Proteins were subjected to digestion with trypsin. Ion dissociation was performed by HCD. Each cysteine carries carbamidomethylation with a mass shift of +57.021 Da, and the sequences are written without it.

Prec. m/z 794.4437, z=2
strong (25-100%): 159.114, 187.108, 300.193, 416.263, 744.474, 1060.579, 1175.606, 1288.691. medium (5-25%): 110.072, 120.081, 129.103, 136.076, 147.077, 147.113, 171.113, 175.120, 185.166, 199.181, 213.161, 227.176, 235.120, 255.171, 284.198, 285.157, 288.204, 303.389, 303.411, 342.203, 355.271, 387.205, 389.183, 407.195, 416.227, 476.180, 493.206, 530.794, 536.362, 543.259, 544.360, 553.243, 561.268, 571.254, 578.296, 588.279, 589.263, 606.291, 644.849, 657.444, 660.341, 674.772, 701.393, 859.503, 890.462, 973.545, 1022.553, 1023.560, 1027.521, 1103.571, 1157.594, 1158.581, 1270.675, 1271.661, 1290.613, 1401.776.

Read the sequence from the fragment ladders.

Neutral precursor mass: 1586.873 Da, from m/z 794.4437 at charge 2+.

Take water plus a proton (19.018) as the start and read the y series from the C-terminus:
y1 175.120: +156.102 = R
y2 288.204: +113.084 = L/I
y? 416.263: +128.059 = a gap (could be Q, or A + G, in either order)
y? 544.360: +128.097 = K
y? 657.444: +113.084 = L/I
y? 744.474: +87.030 = S
y? 859.503: +115.029 = D
y? 973.545: +114.042 = N
y? 1060.579: +87.034 = S
y? 1175.606: +115.027 = D
y? 1288.691: +113.085 = L/I
y? 1401.776: +113.085 = L/I
Taking the last y ion from MH+ leaves 186.10 = a gap (could be S + V, in either order)

b fragments, read from the N-terminus, starting with one proton (1.007):
b2 187.108: +186.101 = a gap (could be S + V, in either order)
b3 300.193: +113.085 = L/I

These steps get as far as (186.101 Da)LLDSNDSLK(128.059 Da)LR, leaving the gaps open. I and L are not distinguished.

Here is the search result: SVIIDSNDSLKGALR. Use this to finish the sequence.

- SV: calculated 186.100, observed 186.101
- GA: calculated 128.059, observed 128.059
The peptide's calculated mass is 1586.863 Da.

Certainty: 99%
Annotation:
159.114 → a2
175.120 → y1
185.166 → int(VI-CO)
187.108 → b2
199.181 → int(II-CO)
213.161 → int(VI)
227.176 → int(II)
288.204 → y2
300.193 → b3
342.203 → int(IID)
416.263 → y4
530.794 → y10^2
544.360 → y5
578.296 → b11-NH3^2
644.849 → y12^2
657.444 → y6
701.393 → y13^2
744.474 → y7
859.503 → y8
973.545 → y9
1060.579 → y10
1157.594 → y11-H2O
1158.581 → y11-NH3
1175.606 → y11
1270.675 → y12-H2O
1271.661 → y12-NH3
1288.691 → y12
1401.776 → y13